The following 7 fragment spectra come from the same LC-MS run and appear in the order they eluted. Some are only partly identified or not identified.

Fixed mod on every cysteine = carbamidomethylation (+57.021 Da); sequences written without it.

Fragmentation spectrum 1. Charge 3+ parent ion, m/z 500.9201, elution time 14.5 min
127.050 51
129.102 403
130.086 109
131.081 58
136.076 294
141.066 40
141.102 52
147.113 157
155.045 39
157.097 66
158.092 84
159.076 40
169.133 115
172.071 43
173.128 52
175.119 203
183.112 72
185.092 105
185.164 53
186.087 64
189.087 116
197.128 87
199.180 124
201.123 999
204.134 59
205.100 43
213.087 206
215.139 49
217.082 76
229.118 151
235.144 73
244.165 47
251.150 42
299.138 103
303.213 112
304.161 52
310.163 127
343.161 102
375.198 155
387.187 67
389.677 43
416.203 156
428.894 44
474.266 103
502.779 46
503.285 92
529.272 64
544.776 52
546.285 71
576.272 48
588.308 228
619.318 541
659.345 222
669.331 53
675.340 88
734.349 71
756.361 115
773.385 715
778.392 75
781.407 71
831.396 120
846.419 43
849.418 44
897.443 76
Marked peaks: y1 at 175.119, y2 at 303.213, y7 at 846.419, y9²⁺ at 544.776, y11³⁺ at 428.894, b2 at 217.082, y1-NH3 at 158.092, a2 at 189.087, immonium Y at 136.076
Proposed sequence: DTPVIEGYHADKR
Est. probability: 65%
Not ruled out: none
Measured neutral mass: 1499.738 Da

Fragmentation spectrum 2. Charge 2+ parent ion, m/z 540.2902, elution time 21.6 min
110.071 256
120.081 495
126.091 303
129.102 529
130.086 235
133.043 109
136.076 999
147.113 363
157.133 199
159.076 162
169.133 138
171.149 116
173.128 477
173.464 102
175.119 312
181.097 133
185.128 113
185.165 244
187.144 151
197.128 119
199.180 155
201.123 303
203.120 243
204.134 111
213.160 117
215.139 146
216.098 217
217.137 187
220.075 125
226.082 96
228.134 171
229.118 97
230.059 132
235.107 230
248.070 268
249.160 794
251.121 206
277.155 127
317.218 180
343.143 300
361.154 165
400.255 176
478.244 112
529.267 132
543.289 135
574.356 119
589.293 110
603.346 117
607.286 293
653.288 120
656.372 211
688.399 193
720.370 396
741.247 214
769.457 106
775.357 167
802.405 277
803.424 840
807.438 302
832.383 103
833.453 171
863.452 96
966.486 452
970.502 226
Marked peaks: y1 at 147.113, y3 at 317.218, y6 at 574.356, y7 at 688.399, y8 at 803.424, y9 at 966.486, b2 at 277.155, y1-H2O at 129.102, y1-NH3 at 130.086, a2 at 249.160, immonium Y at 136.076
Proposed sequence: IYDNGTVGLK
Est. probability: 95%
Not ruled out: none
Calculated mass: 1078.5659 Da | Intensity explained: 32% | Measured neutral mass: 1078.566 Da

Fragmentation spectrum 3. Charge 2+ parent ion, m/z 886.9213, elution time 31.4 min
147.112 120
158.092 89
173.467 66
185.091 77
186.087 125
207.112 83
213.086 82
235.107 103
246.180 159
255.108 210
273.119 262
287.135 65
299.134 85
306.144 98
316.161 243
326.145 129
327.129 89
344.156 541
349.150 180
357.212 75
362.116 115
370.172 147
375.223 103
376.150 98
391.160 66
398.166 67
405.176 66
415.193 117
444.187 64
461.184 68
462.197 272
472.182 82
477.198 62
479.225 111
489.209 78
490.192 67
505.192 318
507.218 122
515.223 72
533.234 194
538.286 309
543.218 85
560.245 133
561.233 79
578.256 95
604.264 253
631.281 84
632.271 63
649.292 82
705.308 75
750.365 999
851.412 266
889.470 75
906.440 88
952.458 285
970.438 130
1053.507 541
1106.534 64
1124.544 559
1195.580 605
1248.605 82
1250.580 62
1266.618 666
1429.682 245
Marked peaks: none made
Proposed sequence: unknown
Measured neutral mass: 1771.828 Da

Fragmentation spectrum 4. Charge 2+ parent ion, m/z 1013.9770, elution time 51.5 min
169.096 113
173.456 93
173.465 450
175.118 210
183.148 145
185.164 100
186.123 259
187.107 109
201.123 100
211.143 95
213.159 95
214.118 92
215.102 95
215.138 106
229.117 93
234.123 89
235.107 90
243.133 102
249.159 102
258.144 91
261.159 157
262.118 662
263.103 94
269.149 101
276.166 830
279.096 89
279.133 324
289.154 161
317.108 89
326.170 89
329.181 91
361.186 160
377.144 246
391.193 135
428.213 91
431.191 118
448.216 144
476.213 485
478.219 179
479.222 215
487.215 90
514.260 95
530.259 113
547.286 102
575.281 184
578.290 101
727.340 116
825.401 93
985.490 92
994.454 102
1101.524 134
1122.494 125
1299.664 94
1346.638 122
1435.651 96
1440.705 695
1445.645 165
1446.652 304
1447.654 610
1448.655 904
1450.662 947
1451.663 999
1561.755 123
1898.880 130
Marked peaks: none made
Proposed sequence: unidentified
Measured neutral mass: 2025.939 Da

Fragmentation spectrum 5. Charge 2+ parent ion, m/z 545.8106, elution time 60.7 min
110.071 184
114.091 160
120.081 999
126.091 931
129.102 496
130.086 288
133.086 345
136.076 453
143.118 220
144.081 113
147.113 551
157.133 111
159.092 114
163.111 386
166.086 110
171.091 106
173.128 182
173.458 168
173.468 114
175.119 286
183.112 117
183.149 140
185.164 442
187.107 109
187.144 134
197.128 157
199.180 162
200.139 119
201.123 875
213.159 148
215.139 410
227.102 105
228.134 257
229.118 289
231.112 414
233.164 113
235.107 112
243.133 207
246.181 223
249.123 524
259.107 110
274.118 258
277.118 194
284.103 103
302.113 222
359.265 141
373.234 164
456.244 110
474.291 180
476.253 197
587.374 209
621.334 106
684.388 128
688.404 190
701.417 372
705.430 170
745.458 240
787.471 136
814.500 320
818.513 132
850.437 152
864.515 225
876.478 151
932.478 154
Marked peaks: y1 at 147.113, y2 at 246.181, y3 at 359.265, y4 at 474.291, y5 at 587.374, y6 at 701.417, y7 at 814.500, b2 at 277.118, y1-H2O at 129.102, y1-NH3 at 130.086, y6-NH3 at 684.388, b2-H2O at 259.107, a2 at 249.123, internal-LNLD at 456.244, immonium F at 120.081
Proposed sequence: EFLNLDIVK
Est. probability: 50%
Not ruled out: EFLNLDLVK, 50%
Leucine and isoleucine cannot be told apart here.
Measured neutral mass: 1089.607 Da

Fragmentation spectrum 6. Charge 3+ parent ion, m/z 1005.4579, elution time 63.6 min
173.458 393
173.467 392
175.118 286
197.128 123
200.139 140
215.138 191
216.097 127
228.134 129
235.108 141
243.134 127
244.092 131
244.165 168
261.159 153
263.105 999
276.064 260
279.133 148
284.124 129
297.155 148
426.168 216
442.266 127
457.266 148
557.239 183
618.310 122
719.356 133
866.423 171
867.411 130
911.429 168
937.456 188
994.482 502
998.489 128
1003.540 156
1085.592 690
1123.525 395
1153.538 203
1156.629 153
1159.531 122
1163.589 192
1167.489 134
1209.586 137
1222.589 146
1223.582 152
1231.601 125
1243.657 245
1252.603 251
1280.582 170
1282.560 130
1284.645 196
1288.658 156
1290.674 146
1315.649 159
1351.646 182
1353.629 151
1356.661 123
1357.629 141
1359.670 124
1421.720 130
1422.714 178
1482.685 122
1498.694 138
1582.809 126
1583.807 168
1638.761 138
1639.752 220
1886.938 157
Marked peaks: y2 at 244.165, y6 at 618.310, y7 at 719.356, y8 at 866.423, y9 at 937.456, y10 at 994.482, y11 at 1123.525, y12 at 1222.589, y13 at 1351.646, y14 at 1498.694, b9 at 911.429, b13 at 1282.560, b3-H2O at 284.124
Proposed sequence: TAEGSNLHTGAENAYFEVEGAFTGETSPK
Est. probability: 90%
Not ruled out: none
Calculated mass: 3013.3577 Da | Intensity explained: 20% | Measured neutral mass: 3013.352 Da

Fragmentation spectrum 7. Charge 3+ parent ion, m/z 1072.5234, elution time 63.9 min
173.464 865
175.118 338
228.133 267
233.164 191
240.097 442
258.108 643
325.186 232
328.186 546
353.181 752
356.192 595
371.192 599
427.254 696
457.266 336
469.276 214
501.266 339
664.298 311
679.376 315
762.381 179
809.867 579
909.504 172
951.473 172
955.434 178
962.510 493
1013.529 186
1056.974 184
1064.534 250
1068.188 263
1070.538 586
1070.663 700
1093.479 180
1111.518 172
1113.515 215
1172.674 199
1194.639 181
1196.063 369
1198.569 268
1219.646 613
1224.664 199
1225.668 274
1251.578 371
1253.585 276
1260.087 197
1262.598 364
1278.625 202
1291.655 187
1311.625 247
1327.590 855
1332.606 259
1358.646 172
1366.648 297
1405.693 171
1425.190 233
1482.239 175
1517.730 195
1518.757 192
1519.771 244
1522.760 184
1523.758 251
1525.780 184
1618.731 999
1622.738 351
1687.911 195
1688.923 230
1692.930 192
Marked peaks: y4 at 501.266, y9 at 1093.479, y11 at 1327.590, y11²⁺ at 664.298, y22²⁺ at 1196.063, y23²⁺ at 1260.087, y25²⁺ at 1366.648, b2 at 258.108, b3 at 371.192, y23-NH3²⁺ at 1251.578, b2-H2O at 240.097, b3-H2O at 353.181, b6-H2O at 679.376, internal-QLLN at 469.276
Proposed sequence: EQLLNVQGLILSGGHDVDPHNYGEEPEQK
Est. probability: 90%
Not ruled out: none
Calculated mass: 3214.5531 Da | Intensity explained: 27% | Measured neutral mass: 3214.548 Da

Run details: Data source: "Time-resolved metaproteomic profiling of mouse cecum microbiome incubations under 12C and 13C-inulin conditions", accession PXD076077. Digestion was done with trypsin. Fragment spectra were generated by HCD and measured on Orbitrap Fusion.